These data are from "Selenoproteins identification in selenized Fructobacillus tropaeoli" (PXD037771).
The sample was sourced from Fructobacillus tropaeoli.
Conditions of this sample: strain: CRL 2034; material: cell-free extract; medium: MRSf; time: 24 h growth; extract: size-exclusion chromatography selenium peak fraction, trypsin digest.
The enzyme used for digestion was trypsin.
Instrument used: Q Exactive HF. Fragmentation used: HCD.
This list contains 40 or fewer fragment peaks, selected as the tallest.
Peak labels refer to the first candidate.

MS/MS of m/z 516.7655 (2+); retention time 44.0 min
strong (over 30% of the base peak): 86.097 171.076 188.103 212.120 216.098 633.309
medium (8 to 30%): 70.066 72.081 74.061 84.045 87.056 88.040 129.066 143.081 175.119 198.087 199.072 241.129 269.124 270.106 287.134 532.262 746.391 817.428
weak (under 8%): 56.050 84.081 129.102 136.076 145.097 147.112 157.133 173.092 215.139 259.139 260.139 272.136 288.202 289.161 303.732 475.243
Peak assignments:
* 74.061 = immonium T
* 86.097 = immonium L/I
* 87.056 = a1
* 145.097 = TA-CO internal
* 173.092 = TA internal
* 175.119 = y1
* 188.103 = a2
* 198.087 = b2-H2O
* 199.072 = b2-NH3
* 215.139 = LT internal
* 216.098 = b2
* 259.139 = a3
* 269.124 = b3-H2O
* 270.106 = b3-NH3
* 272.136 = y2-NH3
* 287.134 = b3
* 289.161 = y2
* 475.243 = y3
* 532.262 = y4
* 633.309 = y5
* 746.391 = y6
* 817.428 = y7
ID: NTALTGWNR, confident
PTMs: none; Calculated monoisotopic mass: 1031.5148 Da; Share of listed intensity explained: 71%; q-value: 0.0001; Protein match: DUF308 family (HdeD) (FTRO_0030420, A0A3F3H2C1); Residues: 57-65; Protein's organism: Fructobacillus tropaeoli; Neutral mass: 1031.516 Da; Stretches of unproven order: N1-T2